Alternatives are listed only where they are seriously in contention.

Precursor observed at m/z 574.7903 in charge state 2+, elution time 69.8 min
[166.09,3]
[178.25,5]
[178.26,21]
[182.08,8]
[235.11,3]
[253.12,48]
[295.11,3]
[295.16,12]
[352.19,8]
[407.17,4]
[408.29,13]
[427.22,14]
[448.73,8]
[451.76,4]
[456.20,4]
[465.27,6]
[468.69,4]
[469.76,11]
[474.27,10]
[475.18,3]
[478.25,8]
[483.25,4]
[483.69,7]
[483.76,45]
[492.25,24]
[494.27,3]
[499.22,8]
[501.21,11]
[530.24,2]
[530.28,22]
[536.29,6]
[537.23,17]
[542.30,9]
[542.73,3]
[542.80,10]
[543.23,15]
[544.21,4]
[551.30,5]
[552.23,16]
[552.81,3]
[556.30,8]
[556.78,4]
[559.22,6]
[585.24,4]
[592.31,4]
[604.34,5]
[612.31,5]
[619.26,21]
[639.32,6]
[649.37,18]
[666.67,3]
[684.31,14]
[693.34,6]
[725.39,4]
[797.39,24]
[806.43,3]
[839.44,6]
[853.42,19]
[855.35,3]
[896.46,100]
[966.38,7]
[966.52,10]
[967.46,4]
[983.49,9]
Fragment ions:
mz,ion
166.09,y1
235.11,y2-H2O
253.12,y2
352.19,y3
448.73,b8 2+
465.27,y4
483.25,b9-H2O 2+
492.25,b9 2+
585.24,b5
684.31,b6
797.39,b7
896.46,b8
983.49,b9
Proposed peptides:
  NEHGFVLVSF, probability 0.90
PTMs: none; Elemental formula: C54H77N13O15; Calculated monoisotopic mass: 1147.5662 Da; Precursor error: -0.1 ppm; Matched intensity: 36%; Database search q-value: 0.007; Protein's organism: Homo sapiens; Stretches of unproven order: N1-F5

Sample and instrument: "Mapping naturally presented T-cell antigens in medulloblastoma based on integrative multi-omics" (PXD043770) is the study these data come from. Origin (species): Homo sapiens. Sample details: material: brain tumor tissue; clinical group: medulloblastoma; extract: HLA class I immunoprecipitation (W6/32). No protease digestion was performed before the peptides were measured. Note that the data were acquired on Orbitrap Fusion Lumos with CID fragmentation.